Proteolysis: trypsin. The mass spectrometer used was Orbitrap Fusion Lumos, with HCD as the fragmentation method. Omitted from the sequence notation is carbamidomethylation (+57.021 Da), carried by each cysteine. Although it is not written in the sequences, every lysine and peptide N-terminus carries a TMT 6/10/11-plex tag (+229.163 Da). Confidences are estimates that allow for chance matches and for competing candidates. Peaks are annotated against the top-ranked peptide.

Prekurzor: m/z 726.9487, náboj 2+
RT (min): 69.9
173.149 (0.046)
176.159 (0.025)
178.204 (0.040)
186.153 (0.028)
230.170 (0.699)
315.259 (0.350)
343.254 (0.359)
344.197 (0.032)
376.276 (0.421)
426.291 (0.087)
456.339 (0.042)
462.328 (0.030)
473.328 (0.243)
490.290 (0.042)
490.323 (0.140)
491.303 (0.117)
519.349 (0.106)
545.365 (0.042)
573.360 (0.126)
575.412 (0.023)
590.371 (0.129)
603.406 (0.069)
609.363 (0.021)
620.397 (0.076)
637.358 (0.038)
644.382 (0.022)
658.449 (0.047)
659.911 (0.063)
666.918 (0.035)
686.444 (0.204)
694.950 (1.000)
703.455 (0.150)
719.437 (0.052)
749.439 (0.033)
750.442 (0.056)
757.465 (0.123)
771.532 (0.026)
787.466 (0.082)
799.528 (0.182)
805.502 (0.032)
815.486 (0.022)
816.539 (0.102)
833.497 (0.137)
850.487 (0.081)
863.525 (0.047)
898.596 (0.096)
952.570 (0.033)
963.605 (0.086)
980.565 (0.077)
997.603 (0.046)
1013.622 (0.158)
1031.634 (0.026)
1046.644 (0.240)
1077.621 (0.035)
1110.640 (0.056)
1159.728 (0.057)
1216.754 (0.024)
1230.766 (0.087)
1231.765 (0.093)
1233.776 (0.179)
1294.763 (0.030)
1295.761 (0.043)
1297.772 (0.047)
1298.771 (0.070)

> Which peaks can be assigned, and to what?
{"y1": 376.276, "y2": 491.303, "y3": 590.371, "y4": 703.455, "y5": 816.539, "y6": 963.605, "y7": 1110.640, "b1": 343.254, "b2": 490.290, "b3": 637.358, "b4": 750.442, "b5": 863.525, "b7": 1077.621, "y7-CH4SO": 1046.644, "b2-CH4SO": 426.291, "b3-CH4SO": 573.360, "b4-CH4SO": 686.444, "b5-CH4SO": 799.528, "b6-CH4SO": 898.596, "b7-CH4SO": 1013.622, "a1": 315.259, "a3": 609.363, "precursor-CH4SO 2+": 694.950, "cleaved tag": 230.170}

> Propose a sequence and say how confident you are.
IM(+15.99)FLLVDK
How sure: high

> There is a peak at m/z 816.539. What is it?
What appears at m/z 816.539 is y5, namely the last 5 residues (LLVDK), charge 1+.

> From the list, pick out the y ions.
y1, y2, y3, y4, y5, y6 and y7.

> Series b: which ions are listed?
b1, b2, b3, b4, b5 and b7.